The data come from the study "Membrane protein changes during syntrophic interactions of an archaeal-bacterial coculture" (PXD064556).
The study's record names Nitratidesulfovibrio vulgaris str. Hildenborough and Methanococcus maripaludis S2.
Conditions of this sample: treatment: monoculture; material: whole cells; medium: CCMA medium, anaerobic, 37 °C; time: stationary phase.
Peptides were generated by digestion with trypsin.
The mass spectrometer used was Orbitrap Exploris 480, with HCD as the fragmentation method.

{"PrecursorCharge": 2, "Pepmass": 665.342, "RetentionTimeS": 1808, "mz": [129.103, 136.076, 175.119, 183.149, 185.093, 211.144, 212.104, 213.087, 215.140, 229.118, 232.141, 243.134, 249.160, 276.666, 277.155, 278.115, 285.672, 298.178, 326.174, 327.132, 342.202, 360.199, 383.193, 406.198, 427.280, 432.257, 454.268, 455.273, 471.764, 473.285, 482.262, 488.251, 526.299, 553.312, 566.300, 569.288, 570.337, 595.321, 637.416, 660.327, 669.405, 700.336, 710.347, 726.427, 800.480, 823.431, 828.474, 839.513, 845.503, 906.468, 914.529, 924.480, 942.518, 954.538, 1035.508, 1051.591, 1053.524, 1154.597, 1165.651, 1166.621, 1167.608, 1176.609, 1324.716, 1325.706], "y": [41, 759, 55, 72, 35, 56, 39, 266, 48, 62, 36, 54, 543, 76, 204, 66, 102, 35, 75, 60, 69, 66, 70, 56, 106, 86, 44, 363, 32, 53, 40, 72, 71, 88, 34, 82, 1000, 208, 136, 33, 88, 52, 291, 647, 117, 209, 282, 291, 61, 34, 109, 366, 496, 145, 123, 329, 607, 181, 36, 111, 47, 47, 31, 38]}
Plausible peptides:
#1 YLETLDYSLGR (confidence 99%)
Modifications: none
Calculated monoisotopic mass: 1328.6612 Da
Explained intensity: 35%
Bonds covered: 8 of 10
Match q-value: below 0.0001
Protein: Conserved hypothetical Archael protein (MMP1533, Q6LX20)
Residues: 111-121
Observed mass: 1328.669 Da
Order not shown by the fragments: Y1-L2, S8-L9
Peaks accounted for: 136.076: immonium Y; 175.119: y1; 232.141: y2; 249.160: a2; 277.155: b2; 406.198: b3; 432.257: y4; 595.321: y5; 710.347: y6; 823.431: y7; 906.468: y8-H2O; 924.480: y8; 1035.508: y9-H2O; 1053.524: y9
Likely also present: RQGIPLYNPDIGVPLGQR/3 at m/z 665.04, with 360.199: y3; 455.273: b4; 473.285: y4; 570.337: y5; 669.405: y6; 726.427: y7; 828.474: b7; 839.513: y8; 942.518: b8; 954.538: y9; 1051.591: y10; 1154.597: b10